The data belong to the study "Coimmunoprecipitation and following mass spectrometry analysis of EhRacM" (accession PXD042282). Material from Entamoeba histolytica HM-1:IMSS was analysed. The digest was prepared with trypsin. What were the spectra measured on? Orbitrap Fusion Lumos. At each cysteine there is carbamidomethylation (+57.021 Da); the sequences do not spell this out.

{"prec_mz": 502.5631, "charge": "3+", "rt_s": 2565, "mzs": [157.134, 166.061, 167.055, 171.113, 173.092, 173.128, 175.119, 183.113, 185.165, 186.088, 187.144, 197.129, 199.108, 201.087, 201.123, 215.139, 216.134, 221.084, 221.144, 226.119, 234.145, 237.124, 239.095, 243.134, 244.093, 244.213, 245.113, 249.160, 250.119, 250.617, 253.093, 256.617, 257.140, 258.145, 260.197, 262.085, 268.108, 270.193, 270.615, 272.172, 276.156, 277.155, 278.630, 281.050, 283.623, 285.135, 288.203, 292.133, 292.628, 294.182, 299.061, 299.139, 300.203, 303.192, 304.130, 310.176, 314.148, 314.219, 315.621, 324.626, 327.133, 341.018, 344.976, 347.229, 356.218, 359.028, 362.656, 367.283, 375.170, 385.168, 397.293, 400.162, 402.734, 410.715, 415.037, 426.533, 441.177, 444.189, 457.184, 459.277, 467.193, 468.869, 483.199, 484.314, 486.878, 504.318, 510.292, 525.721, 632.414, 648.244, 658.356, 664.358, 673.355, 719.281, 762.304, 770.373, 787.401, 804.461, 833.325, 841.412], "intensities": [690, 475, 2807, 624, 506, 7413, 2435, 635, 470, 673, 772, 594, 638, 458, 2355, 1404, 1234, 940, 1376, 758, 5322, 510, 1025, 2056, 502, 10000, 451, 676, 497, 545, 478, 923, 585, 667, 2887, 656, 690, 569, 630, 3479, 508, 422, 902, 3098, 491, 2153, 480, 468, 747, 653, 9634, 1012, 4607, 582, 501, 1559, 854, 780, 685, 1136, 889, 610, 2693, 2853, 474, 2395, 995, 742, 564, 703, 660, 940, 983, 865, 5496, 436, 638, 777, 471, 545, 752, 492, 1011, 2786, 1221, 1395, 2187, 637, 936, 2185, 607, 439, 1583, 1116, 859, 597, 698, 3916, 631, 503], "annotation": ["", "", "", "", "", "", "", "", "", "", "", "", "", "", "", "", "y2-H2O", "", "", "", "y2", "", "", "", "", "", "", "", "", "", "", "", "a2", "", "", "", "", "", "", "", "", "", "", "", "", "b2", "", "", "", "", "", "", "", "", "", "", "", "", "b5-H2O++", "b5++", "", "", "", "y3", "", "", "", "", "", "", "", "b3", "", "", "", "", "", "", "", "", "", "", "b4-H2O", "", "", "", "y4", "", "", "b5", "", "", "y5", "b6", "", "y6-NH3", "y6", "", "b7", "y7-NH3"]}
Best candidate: FHDTM[+15.9949]ANYYLSK
Confidence: secure, 99%
PTMs: oxidation on M5
Elemental formula: C68H96N16O21S
Calculated mass: 1504.6657 Da
Share of listed intensity explained: 18%
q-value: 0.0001
Protein's organism: Entamoeba histolytica
Precursor neutral mass: 1504.667 Da
Residues the ladder does not order: F1-H2, T4-M5, S11-K12